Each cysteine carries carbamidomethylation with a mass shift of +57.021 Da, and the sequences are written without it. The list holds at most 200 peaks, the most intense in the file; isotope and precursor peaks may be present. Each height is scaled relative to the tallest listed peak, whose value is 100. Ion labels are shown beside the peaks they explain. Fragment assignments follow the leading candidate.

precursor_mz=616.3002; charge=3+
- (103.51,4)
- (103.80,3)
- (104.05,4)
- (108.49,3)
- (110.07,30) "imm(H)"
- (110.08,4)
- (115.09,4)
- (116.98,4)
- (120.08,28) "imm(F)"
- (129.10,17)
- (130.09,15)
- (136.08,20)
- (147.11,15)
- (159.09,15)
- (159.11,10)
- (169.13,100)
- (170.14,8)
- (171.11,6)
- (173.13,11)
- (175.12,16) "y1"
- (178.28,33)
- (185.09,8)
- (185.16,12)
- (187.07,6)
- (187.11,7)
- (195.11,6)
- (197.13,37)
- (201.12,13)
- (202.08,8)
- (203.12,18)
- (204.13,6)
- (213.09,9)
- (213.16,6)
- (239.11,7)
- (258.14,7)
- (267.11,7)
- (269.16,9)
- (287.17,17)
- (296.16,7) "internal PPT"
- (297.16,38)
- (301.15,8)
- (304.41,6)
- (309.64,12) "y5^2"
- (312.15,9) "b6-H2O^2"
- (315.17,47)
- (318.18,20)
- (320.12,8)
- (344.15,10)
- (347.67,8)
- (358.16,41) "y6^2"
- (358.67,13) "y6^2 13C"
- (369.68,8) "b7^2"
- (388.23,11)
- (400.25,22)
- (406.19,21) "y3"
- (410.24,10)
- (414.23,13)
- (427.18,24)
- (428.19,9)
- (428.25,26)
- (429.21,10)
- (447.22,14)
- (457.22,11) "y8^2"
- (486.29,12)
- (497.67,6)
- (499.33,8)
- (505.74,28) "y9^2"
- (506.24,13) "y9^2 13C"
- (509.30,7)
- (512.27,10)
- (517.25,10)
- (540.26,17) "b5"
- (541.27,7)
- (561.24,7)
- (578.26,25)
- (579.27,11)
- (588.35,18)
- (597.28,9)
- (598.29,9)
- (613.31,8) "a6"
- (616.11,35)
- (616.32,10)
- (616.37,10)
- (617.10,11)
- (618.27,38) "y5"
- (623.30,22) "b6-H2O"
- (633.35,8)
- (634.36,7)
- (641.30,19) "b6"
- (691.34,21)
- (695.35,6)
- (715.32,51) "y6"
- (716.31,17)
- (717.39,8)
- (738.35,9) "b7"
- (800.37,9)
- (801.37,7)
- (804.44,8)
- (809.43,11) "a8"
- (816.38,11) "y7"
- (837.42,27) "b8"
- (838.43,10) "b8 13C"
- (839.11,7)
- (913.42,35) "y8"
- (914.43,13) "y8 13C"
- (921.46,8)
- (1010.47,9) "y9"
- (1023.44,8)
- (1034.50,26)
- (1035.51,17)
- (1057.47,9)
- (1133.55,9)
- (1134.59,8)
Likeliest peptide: PGTHFTPVPPTPPDACR
P(correct): 99%
PTMs: only the fixed ones
Molecular formula: C82H123N23O24S
Theoretical neutral mass: 1845.8832 Da
Matched intensity: 31%
Cleavages seen: 10 of 16
Taxon: Homo sapiens
Stretches of unproven order: P1-F5, P13-D14, A15-C16

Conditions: In terms of species, the sample is from Homo sapiens. Conditions of this sample: material: conditioned medium; strain: follower subpopulation. The digestion used trypsin. The instrument was Thermo Orbitrap Fusion Lumos Tribrid, and the fragmentation method was HCD.